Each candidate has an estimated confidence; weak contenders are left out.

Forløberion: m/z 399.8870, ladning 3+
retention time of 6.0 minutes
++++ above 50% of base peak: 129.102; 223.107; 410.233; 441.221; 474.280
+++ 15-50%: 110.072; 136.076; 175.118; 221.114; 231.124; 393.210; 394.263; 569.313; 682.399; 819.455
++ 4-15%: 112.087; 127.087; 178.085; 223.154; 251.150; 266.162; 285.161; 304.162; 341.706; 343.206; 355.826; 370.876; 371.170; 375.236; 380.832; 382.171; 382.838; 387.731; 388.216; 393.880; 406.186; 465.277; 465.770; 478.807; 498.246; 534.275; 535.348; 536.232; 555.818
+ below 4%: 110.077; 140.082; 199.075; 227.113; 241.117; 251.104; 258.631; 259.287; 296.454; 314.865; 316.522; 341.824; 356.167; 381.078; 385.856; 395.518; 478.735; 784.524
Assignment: SYKHLKHER
Chance of being right: 99%
PTMs: none
Mass error: -1.9 ppm
Intensity explained: 67%
Backbone bonds with an ion: 8 of 8
Source protein: ATP synthase F(0) complex subunit f, mitochondrial (ATP5MF, P56134)
Organism: Homo sapiens
Precursor neutral mass: 1196.639 Da
Order not fixed by the main ion series: none
Assignments: imm H = 110.07, imm R-17 = 112.09, imm Y = 136.08, y1 = 175.12, y3^2 = 221.11, a2 = 223.11, internal-HL-28 = 223.15, b2 = 251.10, internal-HL = 251.15, b4^2 = 258.63, internal-KH = 266.16, y4^2 = 285.16, y2 = 304.16, y7^3 = 316.52, y5^2 = 341.71, y8^3 = 370.88, precursor-18^3 = 393.88, y6^2 = 410.23, y3 = 441.22, y7-18^2 = 465.28, y7-17^2 = 465.77, y7^2 = 474.28, b4-18 = 498.25, y8^2 = 555.82, y4 = 569.31, y5 = 682.40, y6 = 819.46

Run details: Derived from Homo sapiens. Sample conditions: strain: HCC1143; material: cells; extract: HLA class I bound peptides (immunoprecipitation); method: Q Exactive. Fragmentation type: HCD.